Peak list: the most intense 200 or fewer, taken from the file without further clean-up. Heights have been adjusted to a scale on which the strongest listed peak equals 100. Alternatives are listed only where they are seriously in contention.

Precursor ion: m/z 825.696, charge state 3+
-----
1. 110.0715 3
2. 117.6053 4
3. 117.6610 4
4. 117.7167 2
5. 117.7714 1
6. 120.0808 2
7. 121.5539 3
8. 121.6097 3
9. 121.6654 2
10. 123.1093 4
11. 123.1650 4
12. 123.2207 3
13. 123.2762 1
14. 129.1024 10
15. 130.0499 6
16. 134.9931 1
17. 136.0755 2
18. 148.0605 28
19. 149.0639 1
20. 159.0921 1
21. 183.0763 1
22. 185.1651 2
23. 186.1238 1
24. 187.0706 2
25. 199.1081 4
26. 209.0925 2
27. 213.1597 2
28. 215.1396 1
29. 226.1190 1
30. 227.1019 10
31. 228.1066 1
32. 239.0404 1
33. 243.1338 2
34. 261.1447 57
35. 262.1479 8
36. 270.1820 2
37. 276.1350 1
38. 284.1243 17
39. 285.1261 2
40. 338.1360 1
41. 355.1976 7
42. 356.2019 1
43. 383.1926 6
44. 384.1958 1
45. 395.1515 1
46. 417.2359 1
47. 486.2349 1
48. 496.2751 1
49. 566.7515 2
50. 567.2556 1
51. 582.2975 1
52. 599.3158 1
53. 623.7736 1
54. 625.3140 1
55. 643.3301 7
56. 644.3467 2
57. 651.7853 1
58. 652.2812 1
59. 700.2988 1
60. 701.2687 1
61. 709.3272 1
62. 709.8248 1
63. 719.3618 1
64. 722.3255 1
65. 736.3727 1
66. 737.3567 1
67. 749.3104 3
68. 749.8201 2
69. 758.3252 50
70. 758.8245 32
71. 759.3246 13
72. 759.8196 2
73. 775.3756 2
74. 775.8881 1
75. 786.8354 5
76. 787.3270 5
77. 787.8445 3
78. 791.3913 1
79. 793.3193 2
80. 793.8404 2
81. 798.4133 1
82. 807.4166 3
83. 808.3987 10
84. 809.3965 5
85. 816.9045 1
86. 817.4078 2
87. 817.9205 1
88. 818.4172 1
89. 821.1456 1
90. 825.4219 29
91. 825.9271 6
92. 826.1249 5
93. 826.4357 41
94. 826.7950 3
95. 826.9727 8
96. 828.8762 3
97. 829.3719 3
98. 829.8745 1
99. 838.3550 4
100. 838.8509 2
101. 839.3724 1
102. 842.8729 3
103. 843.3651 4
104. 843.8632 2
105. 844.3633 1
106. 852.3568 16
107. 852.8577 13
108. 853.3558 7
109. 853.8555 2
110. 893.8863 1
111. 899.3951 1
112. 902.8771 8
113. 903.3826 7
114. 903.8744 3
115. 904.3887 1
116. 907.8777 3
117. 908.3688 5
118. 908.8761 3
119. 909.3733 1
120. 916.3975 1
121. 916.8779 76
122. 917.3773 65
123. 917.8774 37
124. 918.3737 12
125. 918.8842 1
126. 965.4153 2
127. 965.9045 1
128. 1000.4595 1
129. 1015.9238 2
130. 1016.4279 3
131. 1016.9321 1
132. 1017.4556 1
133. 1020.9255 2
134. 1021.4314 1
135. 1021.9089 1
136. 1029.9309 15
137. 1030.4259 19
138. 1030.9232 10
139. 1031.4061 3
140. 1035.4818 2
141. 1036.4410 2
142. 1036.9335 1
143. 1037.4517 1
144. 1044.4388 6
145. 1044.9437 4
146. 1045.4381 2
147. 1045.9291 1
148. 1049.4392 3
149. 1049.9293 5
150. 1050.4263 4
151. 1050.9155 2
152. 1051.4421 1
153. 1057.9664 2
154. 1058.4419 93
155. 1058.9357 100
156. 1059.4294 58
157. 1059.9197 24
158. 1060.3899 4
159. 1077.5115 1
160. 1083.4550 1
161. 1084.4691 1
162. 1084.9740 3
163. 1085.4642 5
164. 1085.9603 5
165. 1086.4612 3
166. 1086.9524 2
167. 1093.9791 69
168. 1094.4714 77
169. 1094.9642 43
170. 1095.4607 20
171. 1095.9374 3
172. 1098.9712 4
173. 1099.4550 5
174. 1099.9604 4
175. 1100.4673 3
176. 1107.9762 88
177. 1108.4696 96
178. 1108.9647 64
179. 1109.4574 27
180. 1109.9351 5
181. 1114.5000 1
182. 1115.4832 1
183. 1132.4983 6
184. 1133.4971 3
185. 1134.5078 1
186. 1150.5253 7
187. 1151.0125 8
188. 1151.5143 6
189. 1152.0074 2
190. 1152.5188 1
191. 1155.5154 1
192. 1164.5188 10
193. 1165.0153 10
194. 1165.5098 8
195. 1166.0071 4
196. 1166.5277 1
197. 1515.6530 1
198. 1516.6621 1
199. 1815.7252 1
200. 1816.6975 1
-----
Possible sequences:
#1 (+42.01)-SASQDSRSRDNGPDGMEPEGVIE | high, 98%
Elemental formula: C97H155N31O43S; Calculated mass: 2474.0616 Da; Explained intensity: 67%; Source protein: Eukaryotic initiation factor 4A-I (EIF4A1, P60842); Protein's organism: Homo sapiens; Residues the ladder does not order: A2-D10, P13-D14
Fragment annotation:
m/z 1058.9357: b20++ isotope
m/z 1108.4696: b21++ isotope
m/z 1058.4419: b20++
m/z 1107.9762: b21++
m/z 916.8779: b17++
m/z 917.3773: b17++ isotope
m/z 1108.9647: b21++ 2nd isotope
m/z 1059.4294: b20++ 2nd isotope
m/z 261.1447: y2
m/z 758.3252: b14++
m/z 917.8774: b17++ 2nd isotope
m/z 758.8245: b14++ isotope
m/z 148.0605: y1
m/z 1109.4574: b21++ 3rd isotope
m/z 1030.4259: b19++ isotope
m/z 284.1243: internal-PEG
m/z 852.3568: b16++
m/z 1029.9309: b19++
m/z 852.8577: b16++ isotope
m/z 759.3246: b14++ 2nd isotope
m/z 918.3737: b17++ 3rd isotope
m/z 1165.0153: b22++ isotope
m/z 1030.9232: b19++ 2nd isotope
m/z 227.1019: internal-EP
m/z 1164.5188: b22++
m/z 1165.5098: b22++ 2nd isotope
m/z 262.1479: y2 isotope
m/z 643.3301: y6
m/z 853.3558: b16++ 2nd isotope
m/z 130.0499: b1
m/z 383.1926: internal-PEGV
m/z 1132.4983: b10
m/z 786.8354: b15++
m/z 1049.9293: b20-NH3++
m/z 908.3688: b17-NH3++
m/z 1085.4642: y20-H2O++
m/z 1085.9603: y20-H2O++ isotope
m/z 1099.4550: b21-NH3++
m/z 1050.4263: b20-NH3++ isotope
m/z 1098.9712: b21-H2O++
m/z 1099.9604: b21-NH3++ isotope
m/z 199.1081: internal-EP-CO
m/z 843.3651: b8-H2O
m/z 1166.0071: b22++ 3rd isotope
m/z 1049.4392: b20-H2O++
m/z 907.8777: b17-H2O++
m/z 1086.4612: y20-H2O++ 2nd isotope
m/z 1133.4971: b10 isotope
m/z 908.8761: b17-NH3++ isotope
m/z 1100.4673: b21-NH3++ 2nd isotope
m/z 749.3104: b14-H2O++
m/z 759.8196: b14++ 3rd isotope
m/z 285.1261: internal-PEG isotope
m/z 185.1651: internal-VI-CO
m/z 243.1338: y2-H2O
m/z 566.7515: b10++
m/z 209.0925: internal-EP-H2O
m/z 187.0706: internal-EG
m/z 853.8555: b16++ 3rd isotope
m/z 213.1597: internal-VI
m/z 1020.9255: b19-H2O++
m/z 965.4153: b18++
m/z 270.1820: internal-GVI
m/z 496.2751: internal-PEGVI
m/z 652.2812: b12++
m/z 183.0763: b2-H2O
m/z 844.3633: b8-H2O isotope
m/z 1115.4832: b10-NH3
m/z 384.1958: internal-PEGV isotope
m/z 567.2556: b10++ isotope
m/z 1021.4314: b19-H2O++ isotope
m/z 149.0639: y1 isotope
m/z 1114.5000: b10-H2O
m/z 1134.5078: b10 2nd isotope
m/z 909.3733: b17-NH3++ 2nd isotope
m/z 623.7736: b11++
m/z 1515.6530: b14
m/z 625.3140: y6-H2O
m/z 228.1066: internal-EP isotope
m/z 417.2359: y4
m/z 1516.6621: b14 isotope
m/z 1155.5154: b22-H2O++
m/z 1815.7252: b17-NH3

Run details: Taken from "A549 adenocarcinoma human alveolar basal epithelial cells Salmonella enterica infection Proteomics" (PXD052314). Organisms in this study: Escherichia coli and Homo sapiens. Recorded for this sample: strain: A549; material: cells. Data were acquired on peptides that had not been treated with a protease. Measured on Orbitrap Exploris 480 (HCD).